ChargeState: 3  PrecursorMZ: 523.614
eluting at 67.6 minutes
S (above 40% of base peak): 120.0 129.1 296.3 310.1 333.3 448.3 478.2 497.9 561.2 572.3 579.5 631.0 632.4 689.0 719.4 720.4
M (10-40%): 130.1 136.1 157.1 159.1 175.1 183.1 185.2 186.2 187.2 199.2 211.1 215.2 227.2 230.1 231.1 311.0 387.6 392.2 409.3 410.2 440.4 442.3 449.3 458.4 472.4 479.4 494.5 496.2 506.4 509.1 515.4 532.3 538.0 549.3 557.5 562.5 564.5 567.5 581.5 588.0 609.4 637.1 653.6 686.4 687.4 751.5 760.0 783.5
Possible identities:
#1 LTVQPPDVSALDSAR [0.99]
Mods: none
Formula: C67H113N19O24
Theoretical neutral mass: 1567.8206 Da
Intensity explained: 28%
Organism: Toxoplasma gondii
Order not fixed by the main ion series: L1-T2, V3-Q4, P5-D7, A10-L11, S13-A14
Ion assignments: y1 175.1, b2 215.2, b3-H2O 296.3, y3 333.3, b4 442.3, y4 448.3, y4 13C 449.3, y9-H2O(2+) 458.4, y5 or b11(2+) 561.2, y11(2+) 564.5, y6 632.4, y7 719.4, b7 751.5

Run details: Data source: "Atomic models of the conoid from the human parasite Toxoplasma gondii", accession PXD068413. organism=Toxoplasma gondii. The protein sample was treated with trypsin for digestion. Source instrument: Orbitrap Eclipse. The fragment scans are low resolution (about ±0.5 m/z).